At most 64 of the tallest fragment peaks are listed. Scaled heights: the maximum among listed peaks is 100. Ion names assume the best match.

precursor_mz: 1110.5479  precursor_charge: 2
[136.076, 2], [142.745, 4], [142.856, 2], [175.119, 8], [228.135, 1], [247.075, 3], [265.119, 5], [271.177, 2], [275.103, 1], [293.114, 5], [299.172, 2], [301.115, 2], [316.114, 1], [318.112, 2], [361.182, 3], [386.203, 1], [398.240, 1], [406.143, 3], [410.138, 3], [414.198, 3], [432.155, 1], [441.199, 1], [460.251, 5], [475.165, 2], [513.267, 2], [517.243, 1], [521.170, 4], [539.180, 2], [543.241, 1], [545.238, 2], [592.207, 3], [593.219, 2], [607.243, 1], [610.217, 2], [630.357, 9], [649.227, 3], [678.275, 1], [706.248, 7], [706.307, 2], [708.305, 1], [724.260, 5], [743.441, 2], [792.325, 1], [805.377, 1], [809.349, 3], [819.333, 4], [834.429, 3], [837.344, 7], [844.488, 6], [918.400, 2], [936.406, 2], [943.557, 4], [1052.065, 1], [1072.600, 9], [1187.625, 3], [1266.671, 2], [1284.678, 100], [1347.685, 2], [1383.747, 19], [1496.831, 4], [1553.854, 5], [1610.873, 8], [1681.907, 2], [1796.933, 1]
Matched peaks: [(175.12, "y1"), (361.18, "y3"), (460.25, "y4"), (630.36, "y6"), (743.44, "y7"), (844.49, "y8"), (943.56, "y9"), (1072.60, "y10"), (1187.63, "y11"), (1284.68, "y12"), (1383.75, "y13"), (1496.83, "y14"), (1553.85, "y15"), (1610.87, "y16"), (1681.91, "y17"), (1796.93, "y18"), (293.11, "b2"), (539.18, "b4"), (610.22, "b5"), (724.26, "b7"), (837.34, "b8"), (936.41, "b9"), (1266.67, "y12-18"), (275.10, "b2-18"), (406.14, "b3-18"), (521.17, "b4-18"), (592.21, "b5-18"), (649.23, "b6-18"), (706.25, "b7-18"), (819.33, "b8-18"), (918.40, "b9-18"), (265.12, "a2"), (809.35, "a8"), (228.14, "int(GGL)"), (247.08, "int(MD)"), (299.17, "int(AGGL)"), (301.12, "int(DAGG)"), (318.11, "int(MDA)"), (410.14, "int(YMD)"), (441.20, "int(VPDE)"), (136.08, "Y immonium")]
Peptide candidates:
1) EYMDAGGLVPDEVTIGIVADR: very high
Molecular formula: C96H154N24O34S; Precursor mass error: +1.5 ppm; Share of listed intensity explained: 87%; Bonds covered: 17 of 20; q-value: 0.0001; Protein's organism: Dehalobacter restrictus; Order not shown by the fragments: E1-Y2, G16-I17, A19-D20

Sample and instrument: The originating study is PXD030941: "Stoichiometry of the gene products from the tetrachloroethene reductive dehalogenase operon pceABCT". Taxonomy: Dehalobacter restrictus. The proteins underwent trypsin digestion. Fragment spectra were generated by HCD and measured on Orbitrap Exploris 480.